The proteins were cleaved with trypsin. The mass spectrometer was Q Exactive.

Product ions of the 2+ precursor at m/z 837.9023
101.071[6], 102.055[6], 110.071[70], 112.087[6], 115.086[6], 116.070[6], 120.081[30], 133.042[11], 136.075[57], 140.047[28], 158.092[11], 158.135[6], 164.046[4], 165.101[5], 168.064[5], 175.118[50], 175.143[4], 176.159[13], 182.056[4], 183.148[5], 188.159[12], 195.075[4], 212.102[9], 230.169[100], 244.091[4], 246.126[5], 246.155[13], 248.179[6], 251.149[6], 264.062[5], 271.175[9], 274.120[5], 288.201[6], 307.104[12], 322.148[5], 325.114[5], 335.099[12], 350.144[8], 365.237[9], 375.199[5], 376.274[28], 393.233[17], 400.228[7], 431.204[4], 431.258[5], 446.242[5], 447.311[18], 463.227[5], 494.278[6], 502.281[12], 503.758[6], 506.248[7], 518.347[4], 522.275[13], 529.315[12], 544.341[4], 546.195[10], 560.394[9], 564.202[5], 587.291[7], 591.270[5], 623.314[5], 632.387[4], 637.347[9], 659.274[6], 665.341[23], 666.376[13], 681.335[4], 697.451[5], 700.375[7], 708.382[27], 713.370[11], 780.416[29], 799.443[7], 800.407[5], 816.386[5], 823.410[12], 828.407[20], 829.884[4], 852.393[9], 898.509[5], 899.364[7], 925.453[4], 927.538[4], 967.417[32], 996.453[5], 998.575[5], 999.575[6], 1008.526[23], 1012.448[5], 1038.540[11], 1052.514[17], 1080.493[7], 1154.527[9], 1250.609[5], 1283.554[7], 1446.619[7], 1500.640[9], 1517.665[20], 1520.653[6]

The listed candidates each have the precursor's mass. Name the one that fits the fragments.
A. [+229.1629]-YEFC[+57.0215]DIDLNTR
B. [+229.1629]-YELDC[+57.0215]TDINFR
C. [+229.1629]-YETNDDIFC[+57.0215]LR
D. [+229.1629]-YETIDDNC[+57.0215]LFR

C fits best. Compare the matched b and y ions: 3 for A, 3 for B, 10 for C and 5 for D.

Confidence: 99%
Peak labels:
175.118 → y1 +R
288.201 → y2 +L
708.382 → y5 +IFC[+57.0215]
823.410 → y6 +D
393.233 → b1 +[+229.1629]-Y
522.275 → b2 +E
623.314 → b3 +T
852.393 → b5 +ND
967.417 → b6 +D
1080.493 → b7 +I
158.092 → y1-NH3
271.175 → y2-NH3
431.204 → y3-NH3
365.237 → a1
494.278 → a2
102.055 → E immonium
112.087 → R-NH3 immonium
120.081 → F immonium
133.042 → C(cam) immonium
136.075 → Y immonium
230.169 → intact tag